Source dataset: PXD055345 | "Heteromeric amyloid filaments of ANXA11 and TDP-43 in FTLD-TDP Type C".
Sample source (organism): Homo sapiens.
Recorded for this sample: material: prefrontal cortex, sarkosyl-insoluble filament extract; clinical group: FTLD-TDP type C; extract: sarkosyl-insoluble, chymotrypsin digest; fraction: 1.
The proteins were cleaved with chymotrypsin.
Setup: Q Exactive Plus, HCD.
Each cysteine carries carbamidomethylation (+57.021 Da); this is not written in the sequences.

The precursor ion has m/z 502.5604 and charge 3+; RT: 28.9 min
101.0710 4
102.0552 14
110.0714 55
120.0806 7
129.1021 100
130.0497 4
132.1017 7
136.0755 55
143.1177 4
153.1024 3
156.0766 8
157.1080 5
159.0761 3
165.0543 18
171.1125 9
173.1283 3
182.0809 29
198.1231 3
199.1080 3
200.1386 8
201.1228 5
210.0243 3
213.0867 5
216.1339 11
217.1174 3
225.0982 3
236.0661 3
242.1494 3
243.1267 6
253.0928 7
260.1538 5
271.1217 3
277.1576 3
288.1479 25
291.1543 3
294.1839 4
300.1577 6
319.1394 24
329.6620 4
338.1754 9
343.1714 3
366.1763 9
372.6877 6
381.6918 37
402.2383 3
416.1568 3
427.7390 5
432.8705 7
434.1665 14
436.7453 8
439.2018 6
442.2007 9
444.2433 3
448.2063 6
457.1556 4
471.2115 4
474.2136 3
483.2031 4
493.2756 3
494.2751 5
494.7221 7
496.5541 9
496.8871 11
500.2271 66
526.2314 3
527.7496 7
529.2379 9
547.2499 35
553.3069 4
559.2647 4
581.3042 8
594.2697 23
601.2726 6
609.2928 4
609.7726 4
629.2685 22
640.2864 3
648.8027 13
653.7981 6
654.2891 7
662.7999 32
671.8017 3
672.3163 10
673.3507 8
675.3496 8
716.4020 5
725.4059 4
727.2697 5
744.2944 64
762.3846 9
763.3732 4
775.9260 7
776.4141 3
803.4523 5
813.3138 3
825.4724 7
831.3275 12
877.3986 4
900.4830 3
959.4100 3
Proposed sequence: RMPDEDSKIDHY (very high, 99%)
Calculated monoisotopic mass: 1504.6616 Da | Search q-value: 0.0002
Peaks accounted for: 102.0552: imm E; 110.0714: imm H; 136.0755: imm Y; 182.0809: y1; 198.1231: SK-H2O internal; 213.0867: PD internal; 216.1339: SK internal; 225.0982: DH-CO internal; 253.0928: DH internal; 260.1538: a2; 271.1217: b2-NH3; 288.1479: b2; 319.1394: y2; 329.6620: y5-NH3^2; 338.1754: y5^2; 366.1763: IDH internal; 372.6877: y6-H2O^2; 381.6918: y6^2; 416.1568: y3-H2O; 434.1665: y3; 439.2018: y7^2; 444.2433: DSKI internal; 457.1556: PDED internal; 471.2115: b8-H2O^2; 483.2031: b4-NH3; 494.7221: y8-H2O^2; 496.5541: precursor-H2O^3; 496.8871: precursor-NH3^3; 500.2271: b4; 527.7496: b9-H2O^2; 529.2379: y4-H2O; 547.2499: y4; 594.2697: b10^2; 601.2726: a5; 629.2685: b5; 653.7981: b11-H2O^2; 654.2891: b11-NH3^2; 662.7999: b11^2; 675.3496: y5; 727.2697: b6-NH3; 744.2944: b6; 813.3138: b7-H2O; 831.3275: b7; 877.3986: y7